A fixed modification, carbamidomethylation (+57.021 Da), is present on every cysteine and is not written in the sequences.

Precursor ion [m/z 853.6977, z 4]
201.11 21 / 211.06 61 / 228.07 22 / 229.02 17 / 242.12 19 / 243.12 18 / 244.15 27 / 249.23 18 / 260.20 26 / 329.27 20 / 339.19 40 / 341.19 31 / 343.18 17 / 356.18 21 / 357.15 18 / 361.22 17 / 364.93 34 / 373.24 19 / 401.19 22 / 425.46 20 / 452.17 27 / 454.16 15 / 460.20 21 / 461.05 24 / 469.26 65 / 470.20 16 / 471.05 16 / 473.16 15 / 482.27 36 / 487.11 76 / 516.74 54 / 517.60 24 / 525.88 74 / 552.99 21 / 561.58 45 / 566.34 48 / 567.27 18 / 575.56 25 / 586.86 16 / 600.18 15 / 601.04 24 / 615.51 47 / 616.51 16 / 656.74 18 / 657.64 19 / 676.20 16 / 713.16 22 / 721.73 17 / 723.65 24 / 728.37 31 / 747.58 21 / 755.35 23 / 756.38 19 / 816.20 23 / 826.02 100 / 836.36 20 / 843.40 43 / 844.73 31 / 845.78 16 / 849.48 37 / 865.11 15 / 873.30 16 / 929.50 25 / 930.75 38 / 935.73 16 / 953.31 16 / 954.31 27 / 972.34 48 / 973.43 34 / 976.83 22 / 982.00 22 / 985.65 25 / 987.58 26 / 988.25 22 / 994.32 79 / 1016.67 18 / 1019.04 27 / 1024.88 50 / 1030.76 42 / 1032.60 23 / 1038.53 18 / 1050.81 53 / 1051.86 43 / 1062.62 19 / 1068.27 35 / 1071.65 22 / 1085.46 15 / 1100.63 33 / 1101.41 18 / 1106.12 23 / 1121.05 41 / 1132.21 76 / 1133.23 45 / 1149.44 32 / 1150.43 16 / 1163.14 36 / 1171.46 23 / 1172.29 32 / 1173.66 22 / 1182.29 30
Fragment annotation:
211.06: b2
242.12: y2-H2O
260.20: y2
373.24: y3
452.17: b4
469.26: y4-H2O
470.20: y4-H2O M+1
482.27: b9++
487.11: y4
525.88: b10++
586.86: y10++
615.51: y5
616.51: y5 M+1
656.74: b12++
728.37: y6
843.40: y7
849.48: prec-H2O++++
929.50: y16++
972.34: y8
973.43: y8 M+1
994.32: y17++
1050.81: y18++
1071.65: y9
1132.21: y19++
1149.44: b11
1150.43: b11 M+1
ID: LPIQTGHSESVYIEIDRDDATVEDIKNLLK
Confidence in the match: confident, 99%
Elemental formula: C149H243N39O52
Monoisotopic mass: 3410.7569 Da
Protein: Aspartate-semialdehyde dehydrogenase (asd, Q04797)
Protein positions: 244-273
Precursor neutral mass: 3410.762 Da

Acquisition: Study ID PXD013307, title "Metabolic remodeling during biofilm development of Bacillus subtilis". In terms of species, the sample is from Bacillus subtilis subsp. subtilis NCIB 3610 = ATCC 6051 = DSM 10. Conditions of this sample: strain: NCIB 3610; material: pellicle biofilm cells; time: 32 h. Digestion enzyme: trypsin. Peptide fragmentation: HCD. Fragments were measured at unit resolution, so match them within 0.5 m/z.